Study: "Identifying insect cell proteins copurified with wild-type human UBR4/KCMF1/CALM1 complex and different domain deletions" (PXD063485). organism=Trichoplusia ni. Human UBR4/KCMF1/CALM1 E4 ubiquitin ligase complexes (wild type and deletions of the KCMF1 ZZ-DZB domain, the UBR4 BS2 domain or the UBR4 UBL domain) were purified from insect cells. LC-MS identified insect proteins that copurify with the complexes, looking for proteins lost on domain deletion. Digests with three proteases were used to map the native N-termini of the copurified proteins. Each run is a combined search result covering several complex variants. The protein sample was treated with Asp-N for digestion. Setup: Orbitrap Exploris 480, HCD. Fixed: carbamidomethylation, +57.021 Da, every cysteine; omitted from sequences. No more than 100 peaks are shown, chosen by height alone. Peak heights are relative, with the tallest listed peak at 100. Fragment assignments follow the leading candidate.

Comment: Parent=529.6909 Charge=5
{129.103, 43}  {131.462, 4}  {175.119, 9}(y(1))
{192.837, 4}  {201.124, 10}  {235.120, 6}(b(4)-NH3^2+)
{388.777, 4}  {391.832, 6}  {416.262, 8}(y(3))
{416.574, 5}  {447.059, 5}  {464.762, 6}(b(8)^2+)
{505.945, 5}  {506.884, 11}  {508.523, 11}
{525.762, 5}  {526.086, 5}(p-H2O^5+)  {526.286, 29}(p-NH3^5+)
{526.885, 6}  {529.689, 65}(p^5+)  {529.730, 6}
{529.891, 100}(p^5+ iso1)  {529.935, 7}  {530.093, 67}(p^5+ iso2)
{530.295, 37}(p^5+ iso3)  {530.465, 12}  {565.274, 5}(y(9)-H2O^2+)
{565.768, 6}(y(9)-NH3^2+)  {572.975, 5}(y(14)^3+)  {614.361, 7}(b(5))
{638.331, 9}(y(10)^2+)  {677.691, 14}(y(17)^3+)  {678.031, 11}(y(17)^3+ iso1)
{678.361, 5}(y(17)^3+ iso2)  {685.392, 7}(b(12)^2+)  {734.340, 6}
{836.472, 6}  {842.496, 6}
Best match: DRLTKGEKELAKKQDECAKLQR [toss-up]
Observed mass: 2643.418 Da